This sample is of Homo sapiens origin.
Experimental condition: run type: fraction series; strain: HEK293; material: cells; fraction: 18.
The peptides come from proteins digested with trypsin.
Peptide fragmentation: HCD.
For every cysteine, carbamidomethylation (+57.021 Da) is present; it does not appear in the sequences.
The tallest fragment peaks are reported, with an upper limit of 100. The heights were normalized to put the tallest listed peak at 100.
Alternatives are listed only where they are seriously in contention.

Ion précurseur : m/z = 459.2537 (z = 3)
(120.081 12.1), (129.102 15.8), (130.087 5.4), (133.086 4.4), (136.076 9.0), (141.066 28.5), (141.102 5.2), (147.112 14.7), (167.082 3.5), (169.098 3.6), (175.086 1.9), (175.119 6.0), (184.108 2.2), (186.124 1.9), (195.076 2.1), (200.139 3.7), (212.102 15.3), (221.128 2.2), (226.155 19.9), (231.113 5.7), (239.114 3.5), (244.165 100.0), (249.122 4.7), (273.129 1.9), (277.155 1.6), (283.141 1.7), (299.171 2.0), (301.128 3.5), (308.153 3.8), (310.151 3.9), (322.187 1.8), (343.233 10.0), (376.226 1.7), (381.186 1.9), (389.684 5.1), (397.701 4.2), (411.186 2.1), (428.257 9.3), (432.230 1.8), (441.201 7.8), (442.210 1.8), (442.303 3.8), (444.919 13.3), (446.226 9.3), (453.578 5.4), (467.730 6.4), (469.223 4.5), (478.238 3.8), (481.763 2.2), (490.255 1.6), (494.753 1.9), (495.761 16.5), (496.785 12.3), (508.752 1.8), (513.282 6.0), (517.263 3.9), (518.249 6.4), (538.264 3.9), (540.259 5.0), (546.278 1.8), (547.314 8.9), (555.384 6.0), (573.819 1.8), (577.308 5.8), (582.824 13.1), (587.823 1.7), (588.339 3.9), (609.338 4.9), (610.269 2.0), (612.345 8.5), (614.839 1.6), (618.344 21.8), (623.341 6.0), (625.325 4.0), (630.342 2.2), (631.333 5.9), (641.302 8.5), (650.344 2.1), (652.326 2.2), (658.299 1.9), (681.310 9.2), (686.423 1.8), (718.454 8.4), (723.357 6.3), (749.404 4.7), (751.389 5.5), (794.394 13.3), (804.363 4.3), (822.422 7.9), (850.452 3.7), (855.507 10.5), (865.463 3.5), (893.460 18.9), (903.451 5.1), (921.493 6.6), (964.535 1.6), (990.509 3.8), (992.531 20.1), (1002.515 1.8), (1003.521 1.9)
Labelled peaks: y1-H2O 129.102, y1-NH3 130.087, Y immonium 136.076, b1 141.066, y1 147.112, a2 184.108, b2 212.102, y2-H2O 226.155, TH internal 239.114, y2 244.165, YL internal 277.155, b3 283.141, HY internal 301.128, ATH internal 310.151, y3 343.233, AATH internal 381.186, b7^2 411.186, y7^2 428.257, y4 442.303, precursor-NH3^3 453.578, b8^2 467.730, y8^2 496.785, HYLV internal 513.282, b9^2 517.263, y9^2 547.314, y5 555.384, y10-H2O^2 573.819, y10^2 582.824, y11-H2O^2 609.338, y11^2 618.344, b6 658.299, y6 718.454, y7 855.507
Putative peptide: (+43.01)-PAATHHYLVVPK
ID confidence: secure, 99%
Modifications: carbamylation on the N-terminus
Chemical formula: C64H98N18O16
Calculated monoisotopic mass: 1374.7408 Da
Matched intensity: 52%
From protein: Adenosine 5'-monophosphoramidase HINT3 (HINT3, Q9NQE9)
Residues: 79-90
Protein's organism: Homo sapiens
Observed mass: 1374.739 Da
Residues the ladder does not order: none